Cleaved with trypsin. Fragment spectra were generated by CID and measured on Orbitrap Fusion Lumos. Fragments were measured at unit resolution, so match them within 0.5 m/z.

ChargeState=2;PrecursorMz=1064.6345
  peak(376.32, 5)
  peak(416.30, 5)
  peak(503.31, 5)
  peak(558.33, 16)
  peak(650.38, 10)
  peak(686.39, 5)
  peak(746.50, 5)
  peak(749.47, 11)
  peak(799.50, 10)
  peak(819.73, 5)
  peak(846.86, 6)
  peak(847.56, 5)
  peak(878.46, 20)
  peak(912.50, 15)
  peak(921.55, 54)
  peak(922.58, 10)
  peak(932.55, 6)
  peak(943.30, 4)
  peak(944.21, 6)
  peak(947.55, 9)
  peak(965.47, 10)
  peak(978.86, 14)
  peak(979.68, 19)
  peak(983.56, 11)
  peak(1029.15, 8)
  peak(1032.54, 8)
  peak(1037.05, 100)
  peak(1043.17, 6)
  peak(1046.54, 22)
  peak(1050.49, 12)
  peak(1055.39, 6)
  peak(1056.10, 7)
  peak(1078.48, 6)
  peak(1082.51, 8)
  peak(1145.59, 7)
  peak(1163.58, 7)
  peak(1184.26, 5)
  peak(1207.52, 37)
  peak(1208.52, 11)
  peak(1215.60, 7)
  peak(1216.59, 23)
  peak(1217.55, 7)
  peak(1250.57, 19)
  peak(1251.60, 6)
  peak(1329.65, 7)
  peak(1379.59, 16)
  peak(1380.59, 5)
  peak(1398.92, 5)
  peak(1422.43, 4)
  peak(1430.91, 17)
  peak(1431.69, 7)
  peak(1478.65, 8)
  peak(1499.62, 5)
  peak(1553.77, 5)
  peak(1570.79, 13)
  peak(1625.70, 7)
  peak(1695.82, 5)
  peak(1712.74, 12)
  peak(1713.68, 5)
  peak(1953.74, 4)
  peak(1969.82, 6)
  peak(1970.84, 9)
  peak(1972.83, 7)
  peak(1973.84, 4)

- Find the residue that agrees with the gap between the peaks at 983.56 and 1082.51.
  Delta = 98.95; match: valine (V) (residue mass 99.07).

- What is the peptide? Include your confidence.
  (tmt)-VNDQLIAVNGESLLGK(tmt), probability 0.90

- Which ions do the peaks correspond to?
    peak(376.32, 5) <y1>
  peak(416.30, 5) <y2-NH3>
  peak(503.31, 5) <n/a>
  peak(558.33, 16) <b3>
  peak(650.38, 10) <n/a>
  peak(686.39, 5) <b4>
  peak(746.50, 5) <y5>
  peak(749.47, 11) <n/a>
  peak(799.50, 10) <b5>
  peak(819.73, 5) <n/a>
  peak(846.86, 6) <n/a>
  peak(847.56, 5) <n/a>
  peak(878.46, 20) <n/a>
  peak(912.50, 15) <b6>
  peak(921.55, 54) <n/a>
  peak(922.58, 10) <n/a>
  peak(932.55, 6) <y7>
  peak(943.30, 4) <n/a>
  peak(944.21, 6) <n/a>
  peak(947.55, 9) <n/a>
  peak(965.47, 10) <b7-H2O>
  peak(978.86, 14) <n/a>
  peak(979.68, 19) <n/a>
  peak(983.56, 11) <b7>
  peak(1029.15, 8) <n/a>
  peak(1032.54, 8) <n/a>
  peak(1037.05, 100) <n/a>
  peak(1043.17, 6) <n/a>
  peak(1046.54, 22) <y8>
  peak(1050.49, 12) <n/a>
  peak(1055.39, 6) <n/a>
  peak(1056.10, 7) <n/a>
  peak(1078.48, 6) <n/a>
  peak(1082.51, 8) <b8>
  peak(1145.59, 7) <y9>
  peak(1163.58, 7) <n/a>
  peak(1184.26, 5) <n/a>
  peak(1207.52, 37) <n/a>
  peak(1208.52, 11) <n/a>
  peak(1215.60, 7) <n/a>
  peak(1216.59, 23) <y10>
  peak(1217.55, 7) <y10 M+1>
  peak(1250.57, 19) <n/a>
  peak(1251.60, 6) <n/a>
  peak(1329.65, 7) <y11>
  peak(1379.59, 16) <n/a>
  peak(1380.59, 5) <n/a>
  peak(1398.92, 5) <n/a>
  peak(1422.43, 4) <n/a>
  peak(1430.91, 17) <n/a>
  peak(1431.69, 7) <n/a>
  peak(1478.65, 8) <n/a>
  peak(1499.62, 5) <n/a>
  peak(1553.77, 5) <n/a>
  peak(1570.79, 13) <y13>
  peak(1625.70, 7) <n/a>
  peak(1695.82, 5) <b14>
  peak(1712.74, 12) <n/a>
  peak(1713.68, 5) <n/a>
  peak(1953.74, 4) <n/a>
  peak(1969.82, 6) <n/a>
  peak(1970.84, 9) <n/a>
  peak(1972.83, 7) <n/a>
  peak(1973.84, 4) <n/a>

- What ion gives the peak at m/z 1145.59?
  Identity of m/z 1145.59: y9 - the last 9 residues (VNGESLLGK), charge 1+.